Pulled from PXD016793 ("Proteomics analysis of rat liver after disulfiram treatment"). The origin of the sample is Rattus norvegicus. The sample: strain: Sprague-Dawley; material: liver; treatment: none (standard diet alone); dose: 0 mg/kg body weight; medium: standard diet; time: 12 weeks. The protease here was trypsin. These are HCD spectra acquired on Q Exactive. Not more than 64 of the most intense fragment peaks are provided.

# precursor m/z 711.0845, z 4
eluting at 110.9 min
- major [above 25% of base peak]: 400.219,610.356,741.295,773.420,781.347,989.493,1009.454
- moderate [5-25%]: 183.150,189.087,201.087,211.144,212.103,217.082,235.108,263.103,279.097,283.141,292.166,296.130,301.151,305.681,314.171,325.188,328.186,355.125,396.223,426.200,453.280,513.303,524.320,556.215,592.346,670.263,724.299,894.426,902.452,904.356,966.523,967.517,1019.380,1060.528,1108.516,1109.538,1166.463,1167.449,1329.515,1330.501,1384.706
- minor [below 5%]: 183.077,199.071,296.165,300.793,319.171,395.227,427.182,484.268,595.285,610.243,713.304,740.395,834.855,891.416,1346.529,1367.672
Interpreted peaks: 610.356 is y(6); 400.219 is y(4); 989.493 is y(9); 741.295 is b(7); 773.420 is y(7); 212.103 is internal-PN; 301.151 is y(3); 1329.515 is b(11); 1384.706 is y(13); 513.303 is y(5); 325.188 is internal-PNL; 1166.463 is b(10); 1019.380 is b(9); 211.144 is internal-PL; 296.130 is b(3); 183.150 is internal-PL-CO; 556.215 is b(5); 305.681 is y(6)++; 292.166 is internal-YK; 902.452 is y(8); 1060.528 is y(10); 283.141 is y(3)-H2O; 279.097 is internal-YD; 217.082 is internal-SE; 453.280 is internal-KPNL; 670.263 is b(6); 189.087 is internal-SE-CO; 396.223 is internal-PNLA; 904.356 is b(8); 592.346 is y(6)-H2O; 263.103 is internal-DF; 235.108 is internal-AY; 891.416 is b(15)++; 427.182 is b(4); 199.071 is internal-SE-H2O; 713.304 is a(7); 834.855 is b(14)++; 1367.672 is y(13)-NH3
Match: GTHMENAYDFYKPNLASEYPLVD[Dehydrated]GK, 0.90
PTMs: dehydration on D23
Elemental formula: C129H185N31O40S
Theoretical neutral mass: 2840.3116 Da
Bond coverage: 19 of 24
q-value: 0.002
From protein: Hydroxymethylglutaryl-CoA synthase, mitochondrial (Hmgcs2, P22791)
Protein's organism: Rattus norvegicus
Observed mass: 2840.309 Da
Order not fixed by the main ion series: G1-H3, P13-N14, D23-K25